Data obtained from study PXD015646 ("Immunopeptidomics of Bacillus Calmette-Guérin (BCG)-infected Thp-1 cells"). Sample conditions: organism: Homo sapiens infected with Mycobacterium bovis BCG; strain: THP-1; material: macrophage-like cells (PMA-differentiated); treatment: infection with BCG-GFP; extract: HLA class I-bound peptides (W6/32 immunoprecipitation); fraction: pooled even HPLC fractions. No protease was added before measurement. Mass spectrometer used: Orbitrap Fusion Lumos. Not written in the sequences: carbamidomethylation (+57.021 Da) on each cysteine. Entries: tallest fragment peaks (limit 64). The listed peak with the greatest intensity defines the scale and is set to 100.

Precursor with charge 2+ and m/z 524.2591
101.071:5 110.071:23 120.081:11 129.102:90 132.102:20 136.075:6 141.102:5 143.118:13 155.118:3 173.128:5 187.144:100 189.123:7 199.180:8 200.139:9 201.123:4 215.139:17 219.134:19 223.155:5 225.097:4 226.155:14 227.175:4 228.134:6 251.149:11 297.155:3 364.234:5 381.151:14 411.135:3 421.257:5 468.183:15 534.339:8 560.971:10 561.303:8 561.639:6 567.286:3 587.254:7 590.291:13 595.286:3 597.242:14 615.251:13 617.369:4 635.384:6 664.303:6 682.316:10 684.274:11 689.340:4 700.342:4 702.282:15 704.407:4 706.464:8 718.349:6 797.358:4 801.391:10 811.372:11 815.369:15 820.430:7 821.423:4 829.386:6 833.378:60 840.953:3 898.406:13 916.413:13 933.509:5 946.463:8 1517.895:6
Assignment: TLDQHSFSL [0.99]
Molecular formula: C46H70N12O16; Calculated mass: 1046.5033 Da; Error: +0.4 ppm; Intensity explained: 55%; Cleavages seen: 8 of 8; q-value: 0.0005; Neutral mass: 1046.504 Da
Annotated peaks: {"immonium Q": 101.071, "immonium H": 110.071, "immonium F": 120.081, "y1": 132.102, "a2": 187.144, "y2-H2O": 201.123, "b2": 215.139, "y2": 219.134, "HS internal": 225.097, "DQH internal": 381.151, "DQHS internal": 468.183, "a5": 567.286, "y5": 590.291, "b5": 595.286, "b6-H2O": 664.303, "b6": 682.316, "y6-H2O": 700.342, "y6": 718.349, "a7": 801.391, "b7-H2O": 811.372, "y7-H2O": 815.369, "b7": 829.386, "y7": 833.378, "b8-H2O": 898.406, "b8": 916.413, "y8": 946.463}